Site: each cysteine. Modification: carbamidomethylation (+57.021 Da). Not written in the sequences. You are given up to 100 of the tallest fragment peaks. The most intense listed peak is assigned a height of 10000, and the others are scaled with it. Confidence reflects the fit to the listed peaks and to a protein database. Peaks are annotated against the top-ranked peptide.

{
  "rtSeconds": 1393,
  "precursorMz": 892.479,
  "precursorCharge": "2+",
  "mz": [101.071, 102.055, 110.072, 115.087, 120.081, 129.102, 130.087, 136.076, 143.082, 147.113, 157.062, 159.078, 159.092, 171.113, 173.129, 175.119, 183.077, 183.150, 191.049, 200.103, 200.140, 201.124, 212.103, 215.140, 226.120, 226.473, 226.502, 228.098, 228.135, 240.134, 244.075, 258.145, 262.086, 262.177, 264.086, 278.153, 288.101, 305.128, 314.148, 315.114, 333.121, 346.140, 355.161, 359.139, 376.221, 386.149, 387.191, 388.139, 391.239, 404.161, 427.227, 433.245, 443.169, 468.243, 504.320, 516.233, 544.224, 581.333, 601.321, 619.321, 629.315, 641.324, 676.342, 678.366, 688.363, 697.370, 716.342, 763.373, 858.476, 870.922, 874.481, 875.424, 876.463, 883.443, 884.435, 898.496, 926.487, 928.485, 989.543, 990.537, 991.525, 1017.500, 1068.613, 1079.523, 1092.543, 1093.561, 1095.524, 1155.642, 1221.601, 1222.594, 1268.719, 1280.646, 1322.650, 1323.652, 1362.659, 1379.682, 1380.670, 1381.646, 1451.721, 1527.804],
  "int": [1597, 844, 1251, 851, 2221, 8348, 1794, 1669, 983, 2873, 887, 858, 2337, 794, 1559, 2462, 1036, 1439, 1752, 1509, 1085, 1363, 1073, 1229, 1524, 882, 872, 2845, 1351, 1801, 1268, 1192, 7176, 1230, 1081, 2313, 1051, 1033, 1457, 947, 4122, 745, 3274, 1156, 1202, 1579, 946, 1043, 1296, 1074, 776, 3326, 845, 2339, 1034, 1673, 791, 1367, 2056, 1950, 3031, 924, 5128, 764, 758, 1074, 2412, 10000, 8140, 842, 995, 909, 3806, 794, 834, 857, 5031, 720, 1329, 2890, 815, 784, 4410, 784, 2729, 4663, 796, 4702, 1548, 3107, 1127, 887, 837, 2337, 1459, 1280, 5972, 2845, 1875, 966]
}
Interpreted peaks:
147.11: y1 +K
278.15: y2 +M
391.24: y3 +L
504.32: y4 +L
858.48: y7 +PQE
1068.61: y9 +PI
1155.64: y10 +S
1268.72: y11 +I
258.15: b2 +KE
387.19: b3 +E
516.23: b4 +E
629.32: b5 +I
716.34: b6 +S
926.49: b8 +PI
1280.65: b11 +PQE
697.37: b12²⁺ +L
129.10: y1-H2O
130.09: y1-NH3
240.13: b2-H2O
688.36: b12-H2O²⁺
601.32: a5
355.16: int(PQE)
468.24: int(IPQE)
581.33: int(PQELL)
101.07: immonium Q
102.06: immonium E
Peptide call: KEEEISPIPQELLMK (0.99)
Modified residues: none | Monoisotopic mass: 1782.9437 Da | Intensity explained: 34% | Cleavages seen: 10 of 14 | Taxon: Saccharomyces cerevisiae | Measured neutral mass: 1782.943 Da

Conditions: The specimen is from Saccharomyces cerevisiae. Sample conditions: strain: W303 background; material: cell extract immunoprecipitate; time: mid S-phase; extract: IgG immunoprecipitation, gel lane cut into 40 slices. Proteins were cut into peptides with trypsin. Mass spectrometer: Orbitrap Exploris 480.